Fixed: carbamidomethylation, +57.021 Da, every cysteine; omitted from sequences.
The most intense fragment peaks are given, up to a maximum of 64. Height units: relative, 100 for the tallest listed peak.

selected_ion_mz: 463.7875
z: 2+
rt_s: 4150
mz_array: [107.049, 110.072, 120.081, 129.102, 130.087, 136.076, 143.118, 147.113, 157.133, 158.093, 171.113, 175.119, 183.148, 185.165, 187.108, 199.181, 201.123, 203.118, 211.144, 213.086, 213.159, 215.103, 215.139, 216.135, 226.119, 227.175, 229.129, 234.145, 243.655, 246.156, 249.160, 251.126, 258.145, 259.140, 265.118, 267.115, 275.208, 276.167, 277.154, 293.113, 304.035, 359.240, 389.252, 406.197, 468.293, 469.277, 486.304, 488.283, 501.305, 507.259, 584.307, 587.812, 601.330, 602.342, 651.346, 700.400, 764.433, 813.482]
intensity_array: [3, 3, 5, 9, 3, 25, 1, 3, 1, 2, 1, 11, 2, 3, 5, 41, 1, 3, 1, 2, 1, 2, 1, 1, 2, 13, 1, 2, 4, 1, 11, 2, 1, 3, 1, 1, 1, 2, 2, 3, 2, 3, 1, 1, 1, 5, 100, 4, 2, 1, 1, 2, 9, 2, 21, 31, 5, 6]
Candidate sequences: {"IIVDPITR": "high, 99%"}
PTMs: none | Elemental formula: C42H75N11O12 | Error: +0.8 ppm | Cleavages seen: 7 of 7 | Protein's organism: Helicobacter cinaedi | Measured neutral mass: 925.560 Da | Order not shown by the fragments: none
Explained peaks:
y1 175.119
y2 276.167
y3 389.252
y4 486.304
y4++ 243.655
y5 601.330
y6 700.400
y7 813.482
b2 227.175
y1-NH3 158.093
y2-NH3 259.140
y4-H2O 468.293
y4-NH3 469.277
y5-NH3 584.307
a2 199.181
int. PI-CO 183.148
int. IV-CO 185.165
int. VD-CO 187.108
int. PI 211.144
int. DP 213.086
int. IV 213.159
int. VD 215.103
int. IT 215.139

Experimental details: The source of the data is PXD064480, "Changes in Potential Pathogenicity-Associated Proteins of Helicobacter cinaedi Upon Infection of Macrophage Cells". This one is from Helicobacter cinaedi CCUG 18818 = ATCC BAA-847. Proteins were proteolysed with trypsin. Instrument of acquisition: Q Exactive HF.